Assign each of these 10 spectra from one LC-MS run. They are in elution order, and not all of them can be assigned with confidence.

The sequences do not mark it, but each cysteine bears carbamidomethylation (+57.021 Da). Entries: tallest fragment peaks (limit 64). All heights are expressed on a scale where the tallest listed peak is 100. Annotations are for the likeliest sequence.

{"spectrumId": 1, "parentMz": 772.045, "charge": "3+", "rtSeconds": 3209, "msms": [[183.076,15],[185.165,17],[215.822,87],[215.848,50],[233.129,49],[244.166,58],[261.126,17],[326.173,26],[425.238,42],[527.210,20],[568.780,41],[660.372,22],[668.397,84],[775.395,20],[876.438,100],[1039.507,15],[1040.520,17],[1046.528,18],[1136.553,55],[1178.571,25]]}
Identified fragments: 660.372 (y5), 775.395 (y6 +D), 876.438 (y7 +T), 1039.507 (y8 +Y), 1136.553 (y9 +P), 568.780 (y9++), 1178.571 (b11), 1046.528 (b10-H2O), 185.165 (a2)
ID: VLDGHIINDSNPYTDDEIRK (prob. 90%)

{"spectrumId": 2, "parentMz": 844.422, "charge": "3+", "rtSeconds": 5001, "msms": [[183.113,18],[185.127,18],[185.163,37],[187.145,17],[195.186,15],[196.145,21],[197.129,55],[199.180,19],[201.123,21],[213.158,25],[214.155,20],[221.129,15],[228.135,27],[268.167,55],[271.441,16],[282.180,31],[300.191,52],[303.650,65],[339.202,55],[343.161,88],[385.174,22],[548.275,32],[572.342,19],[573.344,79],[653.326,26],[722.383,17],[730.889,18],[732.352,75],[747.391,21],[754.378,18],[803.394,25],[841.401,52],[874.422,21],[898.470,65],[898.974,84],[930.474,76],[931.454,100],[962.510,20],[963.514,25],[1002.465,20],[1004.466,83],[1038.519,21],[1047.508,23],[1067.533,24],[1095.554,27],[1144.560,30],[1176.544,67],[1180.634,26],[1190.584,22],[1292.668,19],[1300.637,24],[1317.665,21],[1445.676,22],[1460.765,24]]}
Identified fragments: 548.275 (y5), 1067.533 (y9), 1180.634 (y10 +L), 1317.665 (y11 +H), 930.474 (y16++), 1038.519 (y18++ +TD), 228.135 (b2 +IN), 343.161 (b3 +D), 898.470 (y16-CH4SO++), 898.974 (y16-CH4SO++ isotope)
ID: INDLTDPNM(+15.99)LAHLLKYDSTQGR (prob. 90%)

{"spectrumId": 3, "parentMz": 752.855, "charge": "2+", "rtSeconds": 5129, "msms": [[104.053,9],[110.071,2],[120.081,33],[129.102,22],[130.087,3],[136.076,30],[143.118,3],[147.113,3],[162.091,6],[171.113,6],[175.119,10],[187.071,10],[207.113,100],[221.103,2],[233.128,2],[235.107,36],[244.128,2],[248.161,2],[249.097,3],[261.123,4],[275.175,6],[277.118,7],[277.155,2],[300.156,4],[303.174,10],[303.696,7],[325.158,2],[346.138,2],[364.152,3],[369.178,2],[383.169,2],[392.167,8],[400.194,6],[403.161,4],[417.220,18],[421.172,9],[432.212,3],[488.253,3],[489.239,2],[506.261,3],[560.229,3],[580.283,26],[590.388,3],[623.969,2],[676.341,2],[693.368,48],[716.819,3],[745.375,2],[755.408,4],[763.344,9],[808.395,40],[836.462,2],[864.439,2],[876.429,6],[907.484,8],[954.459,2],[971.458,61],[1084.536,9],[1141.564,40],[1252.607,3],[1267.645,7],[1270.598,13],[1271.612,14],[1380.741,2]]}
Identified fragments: 175.119 (y1 +R), 303.174 (y2 +Q), 417.220 (y3 +N), 580.283 (y4 +Y), 693.368 (y5 +L), 808.395 (y6 +D), 971.458 (y7 +Y), 1084.536 (y8 +L), 1141.564 (y9 +G), 1270.598 (y10 +E), 235.107 (b2 +SF), 364.152 (b3 +E), 421.172 (b4 +G), 400.194 (y3-NH3), 676.341 (y5-NH3), 346.138 (b3-H2O), 403.161 (b4-H2O), 207.113 (a2), 143.118 (int. GL-CO), 171.113 (int. GL), 187.071 (int. EG), 277.118 (int. FE), 277.155 (int. LY), 300.156 (int. EGL), 120.081 (imm. F), 136.076 (imm. Y), 1271.612 (y10 isotope)
ID: SFEGLYDLYNQR (prob. 99%)
Probably co-isolated: MPYVGTNILSSSVAMDKITTK, charge 3, m/z 752.72; its peaks: 147.113 (y1), 248.161 (y2), 590.388 (y5), 763.344 (b7), 876.429 (b8), 1380.741 (y13)

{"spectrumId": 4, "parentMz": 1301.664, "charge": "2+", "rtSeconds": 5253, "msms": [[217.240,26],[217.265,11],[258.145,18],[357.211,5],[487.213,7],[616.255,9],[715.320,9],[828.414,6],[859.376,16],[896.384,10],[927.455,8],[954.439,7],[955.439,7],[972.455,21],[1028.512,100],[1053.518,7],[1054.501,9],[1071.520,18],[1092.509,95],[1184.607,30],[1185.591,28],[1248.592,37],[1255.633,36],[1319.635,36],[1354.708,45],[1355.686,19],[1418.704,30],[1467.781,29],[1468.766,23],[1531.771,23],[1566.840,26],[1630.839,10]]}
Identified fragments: 896.384 (y9), 1092.509 (y11 +PV), 1248.592 (y13 +GV), 1319.635 (y14 +A), 1418.704 (y15 +V), 1531.771 (y16 +I), 1630.839 (y17 +V), 258.145 (b3 +SGL), 357.211 (b4 +V), 859.376 (b9), 972.455 (b10 +I), 1071.520 (b11 +V), 1184.607 (b12 +I), 1354.708 (b14 +VA), 1028.512 (y11-CH4SO), 1255.633 (y14-CH4SO), 1467.781 (y16-CH4SO), 1566.840 (y17-CH4SO), 954.439 (b10-H2O), 955.439 (b10-NH3), 1053.518 (b11-H2O), 1054.501 (b11-NH3)
ID: SGLVESGDNIVIVAGVPVGSGGTNTM(+15.99)R (prob. 90%)

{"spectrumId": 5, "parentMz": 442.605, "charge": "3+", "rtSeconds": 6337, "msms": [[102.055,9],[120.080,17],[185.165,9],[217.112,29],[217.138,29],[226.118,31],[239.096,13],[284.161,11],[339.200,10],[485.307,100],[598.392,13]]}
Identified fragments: 485.307 (y4), 598.392 (y5 +L), 284.161 (b3-H2O), 226.118 (int. PQ), 339.200 (int. LPQ), 102.055 (imm. E)
ID: TTVLEAILPQLK (prob. 60%)

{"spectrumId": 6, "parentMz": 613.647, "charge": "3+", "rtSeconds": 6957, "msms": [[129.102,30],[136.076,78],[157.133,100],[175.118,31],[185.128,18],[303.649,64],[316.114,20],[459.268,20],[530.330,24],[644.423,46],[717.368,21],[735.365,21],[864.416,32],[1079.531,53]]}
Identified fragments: 175.118 (y1 +R), 459.268 (y5), 735.365 (y7 +EF), 864.416 (y8 +E), 1079.531 (y10 +SK), 185.128 (b2 +AI), 717.368 (y7-H2O), 157.133 (a2), 316.114 (int. DEA)
ID: AIIDEAFSKEEFAAAAR (prob. 90%)

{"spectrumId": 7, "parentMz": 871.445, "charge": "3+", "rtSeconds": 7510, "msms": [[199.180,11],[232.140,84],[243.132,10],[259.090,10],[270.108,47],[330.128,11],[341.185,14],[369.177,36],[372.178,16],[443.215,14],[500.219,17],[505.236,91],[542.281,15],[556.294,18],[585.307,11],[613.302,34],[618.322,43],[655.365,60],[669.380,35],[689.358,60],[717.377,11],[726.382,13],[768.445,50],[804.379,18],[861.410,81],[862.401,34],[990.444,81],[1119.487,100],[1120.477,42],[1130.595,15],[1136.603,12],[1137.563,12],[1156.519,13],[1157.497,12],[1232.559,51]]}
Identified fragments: 232.140 (y2 +GR), 505.236 (y5 +SAD), 618.322 (y6 +I), 689.358 (y7 +A), 804.379 (y8 +D), 861.410 (y9 +G), 990.444 (y10 +E), 1119.487 (y11 +E), 1232.559 (y12 +I), 556.294 (b5), 669.380 (b6 +L), 768.445 (b7 +V), 1136.603 (b11), 199.180 (a2), 243.132 (int. EL), 259.090 (int. EE), 270.108 (int. PGD), 330.128 (int. AEE), 369.177 (int. VPGD), 372.178 (int. EEL), 443.215 (int. LAEE), 500.219 (int. PGDVM), 613.302 (int. PGDVML)
ID: ILAEELVPGDVMLIEEGDAISADGR (prob. 99%)

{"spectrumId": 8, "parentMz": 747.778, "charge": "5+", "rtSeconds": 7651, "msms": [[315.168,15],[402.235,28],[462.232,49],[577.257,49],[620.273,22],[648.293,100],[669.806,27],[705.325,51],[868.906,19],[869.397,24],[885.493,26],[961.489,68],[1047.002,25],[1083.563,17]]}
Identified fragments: 462.232 (y4), 577.257 (y5 +D), 648.293 (y6 +A), 961.489 (y9 +TIV), 620.273 (b10++), 669.806 (b11++ +V), 705.325 (b12++ +A), 868.906 (b16++)
ID: RIDDDSHVDWVAVNGGIIEIKDNLVTIVADSAER (prob. 60%)

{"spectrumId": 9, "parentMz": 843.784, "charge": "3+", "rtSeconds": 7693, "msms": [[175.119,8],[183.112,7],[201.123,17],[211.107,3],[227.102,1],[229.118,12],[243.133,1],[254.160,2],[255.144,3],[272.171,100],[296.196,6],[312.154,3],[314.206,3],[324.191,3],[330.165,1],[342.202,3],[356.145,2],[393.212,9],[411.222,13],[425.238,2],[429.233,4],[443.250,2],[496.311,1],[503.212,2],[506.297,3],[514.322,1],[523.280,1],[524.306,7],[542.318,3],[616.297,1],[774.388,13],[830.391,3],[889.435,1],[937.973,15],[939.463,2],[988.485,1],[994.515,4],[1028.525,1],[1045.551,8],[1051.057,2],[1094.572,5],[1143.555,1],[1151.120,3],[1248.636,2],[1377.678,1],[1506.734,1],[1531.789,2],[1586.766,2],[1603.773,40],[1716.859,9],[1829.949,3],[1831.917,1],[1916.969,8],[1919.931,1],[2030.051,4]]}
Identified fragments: 175.119 (y1 +R), 272.171 (y2 +P), 1045.551 (y9), 523.280 (y9++), 937.973 (y16++), 994.515 (y17++ +I), 1051.057 (y18++ +L), 1094.572 (y19++ +S), 1151.120 (y20++ +I), 229.118 (b2 +EV), 342.202 (b3 +I), 429.233 (b4 +S), 542.318 (b5 +L), 254.160 (y2-H2O), 255.144 (y2-NH3), 1028.525 (y9-NH3), 1143.555 (y10-NH3), 211.107 (b2-H2O), 324.191 (b3-H2O), 411.222 (b4-H2O), 524.306 (b5-H2O), 201.123 (a2), 314.206 (a3), 514.322 (a5), 227.102 (int. PE), 356.145 (int. PEE), 503.212 (int. PEEF), 616.297 (int. PEEFI)
ID: EVISLIPEEFIVDGFQGIRDPR (prob. 90%)

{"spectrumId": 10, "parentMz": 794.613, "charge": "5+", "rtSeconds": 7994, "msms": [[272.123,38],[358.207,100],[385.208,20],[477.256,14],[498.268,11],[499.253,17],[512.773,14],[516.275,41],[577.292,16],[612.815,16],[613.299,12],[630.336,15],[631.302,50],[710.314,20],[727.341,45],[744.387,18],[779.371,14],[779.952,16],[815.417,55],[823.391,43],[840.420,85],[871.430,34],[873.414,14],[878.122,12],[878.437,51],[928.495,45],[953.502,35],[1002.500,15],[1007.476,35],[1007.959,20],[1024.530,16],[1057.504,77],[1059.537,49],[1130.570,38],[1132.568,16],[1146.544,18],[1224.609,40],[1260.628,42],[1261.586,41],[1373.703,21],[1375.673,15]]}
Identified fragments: 358.207 (y3 +PNK), 516.275 (y5 +GT), 631.302 (y6 +D), 744.387 (y7 +L), 815.417 (y8 +A), 928.495 (y9 +I), 1059.537 (y10 +M), 1130.570 (y11 +A), 1373.703 (y13 +DK), 878.122 (y24+++), 499.253 (b5), 613.299 (b6 +N), 727.341 (b7 +N), 840.420 (b8 +I), 953.502 (b9 +I), 1024.530 (b10 +A), 1224.609 (b12 +EA), 498.268 (y5-H2O), 710.314 (b7-NH3), 823.391 (b8-NH3), 272.123 (int. AEA), 385.208 (int. IAEA)
ID: AVDNVNNIIAEALIGYDVRDQQAIDKAMIALDGTPNK (prob. 90%)

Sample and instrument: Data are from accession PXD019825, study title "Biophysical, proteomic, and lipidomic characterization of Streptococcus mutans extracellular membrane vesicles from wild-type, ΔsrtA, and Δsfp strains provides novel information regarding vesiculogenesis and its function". Sample: Streptococcus mutans serotype C. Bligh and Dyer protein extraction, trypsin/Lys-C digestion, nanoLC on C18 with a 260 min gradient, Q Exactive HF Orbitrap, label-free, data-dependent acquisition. Recorded for this sample: material: cytoplasmic membrane; medium: Terleckyj defined medium; genotype: srtA deletion. Protein digestion was performed with trypsin. Mass spectrometer used: Q Exactive HF.